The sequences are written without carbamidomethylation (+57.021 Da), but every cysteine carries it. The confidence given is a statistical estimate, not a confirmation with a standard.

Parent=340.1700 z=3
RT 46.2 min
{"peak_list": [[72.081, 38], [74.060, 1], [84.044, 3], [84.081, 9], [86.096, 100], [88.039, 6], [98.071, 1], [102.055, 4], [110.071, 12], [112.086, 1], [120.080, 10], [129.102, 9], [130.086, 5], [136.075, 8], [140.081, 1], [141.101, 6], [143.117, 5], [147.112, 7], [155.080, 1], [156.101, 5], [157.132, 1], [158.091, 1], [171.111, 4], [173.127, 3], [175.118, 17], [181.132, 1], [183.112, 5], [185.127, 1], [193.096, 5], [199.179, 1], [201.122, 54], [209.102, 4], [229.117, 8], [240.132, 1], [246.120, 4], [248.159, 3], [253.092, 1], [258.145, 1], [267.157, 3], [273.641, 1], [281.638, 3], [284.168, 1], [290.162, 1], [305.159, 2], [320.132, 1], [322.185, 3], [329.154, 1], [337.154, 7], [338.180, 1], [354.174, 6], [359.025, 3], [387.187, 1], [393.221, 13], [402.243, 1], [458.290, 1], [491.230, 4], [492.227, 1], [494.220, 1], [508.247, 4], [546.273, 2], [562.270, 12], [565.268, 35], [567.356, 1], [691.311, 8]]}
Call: DIVENICR
Estimated probability: 45%
Assignments:
ion	m/z
immonium V	72.081
immonium E-H2O	84.044
immonium L/I	86.096
a1	88.039
immonium E	102.055
immonium R-NH3	112.086
y1-NH3	158.091
y1	175.118
a2	201.122
b2	229.117
y4++	281.638
y5-H2O++	337.154
y4	562.270
y5	691.311

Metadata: The sample was taken from Mus musculus. Sample conditions: treatment: proximity labeling with Lamp1 bait. The peptides come from proteins digested with trypsin. Recorded with HCD fragmentation (instrument: Q Exactive).